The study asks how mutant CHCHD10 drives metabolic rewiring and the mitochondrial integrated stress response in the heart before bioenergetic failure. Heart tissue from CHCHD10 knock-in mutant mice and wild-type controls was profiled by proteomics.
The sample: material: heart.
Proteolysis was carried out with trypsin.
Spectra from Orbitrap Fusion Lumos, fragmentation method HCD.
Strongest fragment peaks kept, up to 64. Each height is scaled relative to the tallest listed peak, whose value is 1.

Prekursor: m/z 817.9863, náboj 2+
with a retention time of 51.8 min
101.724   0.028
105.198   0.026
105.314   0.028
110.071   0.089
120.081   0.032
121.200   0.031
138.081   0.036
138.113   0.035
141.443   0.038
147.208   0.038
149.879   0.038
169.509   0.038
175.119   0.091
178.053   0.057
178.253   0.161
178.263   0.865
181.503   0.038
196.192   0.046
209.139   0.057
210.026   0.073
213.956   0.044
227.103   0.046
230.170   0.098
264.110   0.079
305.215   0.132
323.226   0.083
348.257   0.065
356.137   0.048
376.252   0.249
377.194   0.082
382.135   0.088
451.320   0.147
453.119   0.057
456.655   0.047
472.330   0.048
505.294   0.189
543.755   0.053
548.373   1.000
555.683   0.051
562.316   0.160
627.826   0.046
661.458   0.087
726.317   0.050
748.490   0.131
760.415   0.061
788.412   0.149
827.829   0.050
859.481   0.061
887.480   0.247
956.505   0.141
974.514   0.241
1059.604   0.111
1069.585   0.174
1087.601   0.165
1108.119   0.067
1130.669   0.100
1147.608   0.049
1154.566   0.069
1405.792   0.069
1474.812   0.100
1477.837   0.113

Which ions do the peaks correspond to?
mz,ion
451.320,y1
548.373,y2
661.458,y3
748.490,y4
1130.669,y8
376.252,b1
505.294,b2
562.316,b3
788.412,b5
887.480,b6
974.514,b7
1087.601,b8
956.505,b7-H2O
1069.585,b8-H2O
348.257,a1
760.415,a5
859.481,a6
1059.604,a8
227.103,internal PE
305.215,cleaved tag

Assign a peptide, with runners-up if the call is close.
[+304.2071]-AEGPEVSLPK[+304.2071], 99%

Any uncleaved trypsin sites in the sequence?
Zero.